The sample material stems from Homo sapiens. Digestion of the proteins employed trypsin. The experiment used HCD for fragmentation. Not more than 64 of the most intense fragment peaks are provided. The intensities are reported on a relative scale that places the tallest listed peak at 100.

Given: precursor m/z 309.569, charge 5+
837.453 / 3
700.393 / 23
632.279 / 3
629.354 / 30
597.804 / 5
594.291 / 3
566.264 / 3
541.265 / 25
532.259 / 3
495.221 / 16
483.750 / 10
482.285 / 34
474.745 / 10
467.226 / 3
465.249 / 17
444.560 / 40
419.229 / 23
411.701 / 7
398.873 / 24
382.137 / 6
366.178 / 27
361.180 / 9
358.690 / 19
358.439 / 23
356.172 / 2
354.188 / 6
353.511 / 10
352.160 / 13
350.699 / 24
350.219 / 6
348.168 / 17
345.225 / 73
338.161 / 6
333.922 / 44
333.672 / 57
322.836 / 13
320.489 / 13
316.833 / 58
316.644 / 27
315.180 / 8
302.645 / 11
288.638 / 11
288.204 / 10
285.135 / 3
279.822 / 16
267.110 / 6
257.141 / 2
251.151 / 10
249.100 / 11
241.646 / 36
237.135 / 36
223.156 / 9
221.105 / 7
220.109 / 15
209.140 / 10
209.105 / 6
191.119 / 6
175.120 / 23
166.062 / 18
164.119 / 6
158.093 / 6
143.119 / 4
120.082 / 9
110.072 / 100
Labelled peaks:
| m/z | ion |
|---|---|
| 175.120 | y_1+ +R |
| 288.204 | y_2+ +L |
| 345.225 | y_3+ +G |
| 482.285 | y_4+ +H |
| 241.646 | y_4++ |
| 629.354 | y_5+ +F |
| 315.180 | y_5++ |
| 700.393 | y_6+ +A |
| 350.699 | y_6++ |
| 837.453 | y_7+ +H |
| 419.229 | y_7++ |
| 279.822 | y_7+++ |
| 483.750 | y_8++ +E |
| 322.836 | y_8+++ |
| 541.265 | y_9++ +D |
| 361.180 | y_9+++ |
| 597.804 | y_10++ +L |
| 398.873 | y_10+++ |
| 444.560 | y_11+++ +H |
| 350.219 | b_3+ +LVH |
| 354.188 | b_6++ +LDE |
| 158.093 | y_1-NH3+ |
| 474.745 | y_8-H2O++ |
| 532.259 | y_9-H2O++ |
| 209.105 | int HA |
| 209.140 | int VH-CO |
| 223.156 | int HL-CO |
| 237.135 | int VH |
| 249.100 | int EH-H2O |
| 251.151 | int HL |
| 257.141 | int FH-CO |
| 267.110 | int EH |
| 285.135 | int FH |
| 356.172 | int HAF |
| 366.178 | int HLD |
| 382.137 | int DEH |
| 465.249 | int VHLD |
| 495.221 | int HLDE |
| 110.072 | H immonium |
| 120.082 | F immonium |
Peptide candidates:
  LVHLDEHAFHGLR (confidence 0.99)
PTMs: none | Theoretical neutral mass: 1542.8055 Da | Explained intensity: 66% | Backbone bonds with an ion: 11 of 12 | Protein match: Amphoterin-induced protein 3 (AMIGO3, Q86WK7) | Residues: 145-157 | Organism: Homo sapiens | Neutral mass: 1542.809 Da | Residues whose order the peaks leave open: L1-V2